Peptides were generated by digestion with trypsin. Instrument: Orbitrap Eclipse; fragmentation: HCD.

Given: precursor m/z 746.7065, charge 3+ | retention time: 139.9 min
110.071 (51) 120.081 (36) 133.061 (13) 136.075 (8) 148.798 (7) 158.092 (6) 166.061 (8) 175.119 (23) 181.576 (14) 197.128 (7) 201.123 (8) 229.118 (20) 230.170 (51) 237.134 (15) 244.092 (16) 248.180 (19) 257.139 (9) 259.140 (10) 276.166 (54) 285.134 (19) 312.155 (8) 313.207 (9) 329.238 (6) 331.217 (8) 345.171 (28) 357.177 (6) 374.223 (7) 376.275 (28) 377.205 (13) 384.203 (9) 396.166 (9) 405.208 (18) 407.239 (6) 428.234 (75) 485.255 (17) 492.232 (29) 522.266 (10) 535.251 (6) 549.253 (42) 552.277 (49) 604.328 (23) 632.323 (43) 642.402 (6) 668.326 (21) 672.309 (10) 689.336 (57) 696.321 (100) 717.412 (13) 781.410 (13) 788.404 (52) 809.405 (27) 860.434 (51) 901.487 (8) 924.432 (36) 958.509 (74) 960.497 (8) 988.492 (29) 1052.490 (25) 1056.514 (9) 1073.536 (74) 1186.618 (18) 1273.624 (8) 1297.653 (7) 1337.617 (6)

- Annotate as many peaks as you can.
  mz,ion
175.119,y1 +R
276.166,y2 +T
405.208,y3 +E
552.277,y4 +F
689.336,y5 +H
345.171,y5++
788.404,y6 +V
901.487,y7 +I
958.509,y8 +G
1073.536,y9 +D
1186.618,y10 +I
377.205,b1 +(tmt)-M(ox)
492.232,b2 +N(deam)
549.253,b3 +G
696.321,b4 +F
809.405,b5 +I
924.432,b6 +D
1052.490,b7 +Q
1337.617,b10 +IDG
158.092,y1-NH3
259.140,y2-NH3
535.251,y4-NH3
672.309,y5-NH3
1056.514,y9-NH3
1297.653,y11-NH3
428.234,b2-CH4SO
485.255,b3-CH4SO
632.323,b4-CH4SO
860.434,b6-CH4SO
988.492,b7-CH4SO
1273.624,b10-CH4SO
668.326,a4
781.410,a5
201.123,int(ID-CO)
229.118,int(ID)
237.134,int(VH)
244.092,int(DQ)
257.139,int(HF-CO)
285.134,int(HF)
357.177,int(IDQ)
384.203,int(VHF)
407.239,int(GIVH)
110.071,imm. H
120.081,imm. F
230.170,intact tag

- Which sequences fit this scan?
  - (tmt)-M(ox)N(deam)GFIDQIDGIVHFETR | 99%

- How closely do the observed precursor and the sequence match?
  Since the calculated m/z is 746.7069, the error works out to -0.6 ppm.

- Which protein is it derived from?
  COP9 signalosome complex subunit 4 (Cops4, O88544), residues 348 to 364.

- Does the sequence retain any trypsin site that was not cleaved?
  None present.